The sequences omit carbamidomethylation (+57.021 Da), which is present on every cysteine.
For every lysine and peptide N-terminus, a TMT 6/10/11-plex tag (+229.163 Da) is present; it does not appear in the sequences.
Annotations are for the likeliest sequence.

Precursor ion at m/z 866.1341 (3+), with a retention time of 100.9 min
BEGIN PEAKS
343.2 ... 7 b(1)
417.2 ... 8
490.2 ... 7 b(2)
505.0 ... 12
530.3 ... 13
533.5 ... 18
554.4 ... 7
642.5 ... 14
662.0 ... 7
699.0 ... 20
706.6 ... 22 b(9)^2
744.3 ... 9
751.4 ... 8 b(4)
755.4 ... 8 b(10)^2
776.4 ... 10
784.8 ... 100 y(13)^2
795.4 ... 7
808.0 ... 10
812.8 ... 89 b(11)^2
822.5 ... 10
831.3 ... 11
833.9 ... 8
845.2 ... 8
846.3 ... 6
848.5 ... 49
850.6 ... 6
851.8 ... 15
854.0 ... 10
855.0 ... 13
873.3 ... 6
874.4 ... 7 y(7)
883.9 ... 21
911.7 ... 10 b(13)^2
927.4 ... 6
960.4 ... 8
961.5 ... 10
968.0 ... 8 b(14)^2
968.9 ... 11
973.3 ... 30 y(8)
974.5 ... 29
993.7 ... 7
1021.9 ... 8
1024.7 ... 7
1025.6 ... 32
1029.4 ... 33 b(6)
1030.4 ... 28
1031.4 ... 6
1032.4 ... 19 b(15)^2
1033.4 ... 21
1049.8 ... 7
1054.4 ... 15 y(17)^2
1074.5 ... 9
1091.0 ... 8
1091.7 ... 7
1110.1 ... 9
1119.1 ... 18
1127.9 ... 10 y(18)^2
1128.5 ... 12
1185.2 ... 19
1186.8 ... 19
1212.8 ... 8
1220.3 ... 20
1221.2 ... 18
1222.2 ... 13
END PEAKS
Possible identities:
1. LFTCYDLLRPDVVLETAWR | 0.99
Error: +3.2 ppm
Bonds covered: 11 of 18
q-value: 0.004
Protein: Clathrin heavy chain 1 (CLTC, Q00610)
Protein positions: 1570-1588
Organism: Homo sapiens
Termini: one end was not made by the enzyme
Stretches of unproven order: T3-C4, Y5-D6, L7-R9, T16-R19

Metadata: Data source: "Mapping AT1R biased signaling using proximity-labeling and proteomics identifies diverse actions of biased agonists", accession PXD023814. The specimen is from Homo sapiens. Digestion: trypsin. The experiment used CID for fragmentation. Fragment masses are of low resolution, good to about 0.5 m/z.